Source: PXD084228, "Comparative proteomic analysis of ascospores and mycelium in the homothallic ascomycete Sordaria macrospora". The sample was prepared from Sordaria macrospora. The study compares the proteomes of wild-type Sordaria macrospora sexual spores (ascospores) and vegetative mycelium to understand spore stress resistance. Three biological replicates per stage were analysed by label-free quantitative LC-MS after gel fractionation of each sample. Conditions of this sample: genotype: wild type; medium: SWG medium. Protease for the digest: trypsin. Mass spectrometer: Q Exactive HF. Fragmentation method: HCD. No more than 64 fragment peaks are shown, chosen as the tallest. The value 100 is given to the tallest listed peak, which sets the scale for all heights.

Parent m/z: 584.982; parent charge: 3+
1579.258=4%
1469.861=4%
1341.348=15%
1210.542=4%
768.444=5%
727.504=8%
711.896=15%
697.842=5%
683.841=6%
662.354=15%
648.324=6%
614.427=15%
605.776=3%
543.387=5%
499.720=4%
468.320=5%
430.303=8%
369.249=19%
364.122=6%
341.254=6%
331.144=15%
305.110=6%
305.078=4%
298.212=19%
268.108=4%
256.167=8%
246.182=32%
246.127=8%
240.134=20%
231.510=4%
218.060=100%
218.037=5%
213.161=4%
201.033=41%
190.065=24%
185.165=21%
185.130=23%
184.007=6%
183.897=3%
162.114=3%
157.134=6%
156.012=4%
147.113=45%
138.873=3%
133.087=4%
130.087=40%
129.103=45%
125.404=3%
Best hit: GC[Carbamidomethyl]IVGSDLSVLALAIVK + a calcium ion in place of two protons (+37.947 Da) (site open)
Probability: 90%
Protein: 40S ribosomal protein S6 (SMACR_06262, A0A8S8ZJN1)
Taxon: Sordaria macrospora
Neutral mass: 1751.924 Da
Peak annotations:
147.113 → y1+
246.182 → y2+
430.303 → y4+
543.387 → y5+
614.427 → y6+
727.504 → y7+
662.354 → y13++
711.896 → y14++
768.444 → y15++
218.060 → b2+
331.144 → b3+
1210.542 → b12+
129.103 → y1-H2O+
130.087 → y1-NH3+
341.254 → y3-H2O+
190.065 → a2+
157.134 → int(LA-CO)
185.130 → int(LA)
185.165 → int(IV-CO)
213.161 → int(IV)
256.167 → int(ALA)
298.212 → int(LAL)
369.249 → int(LALA)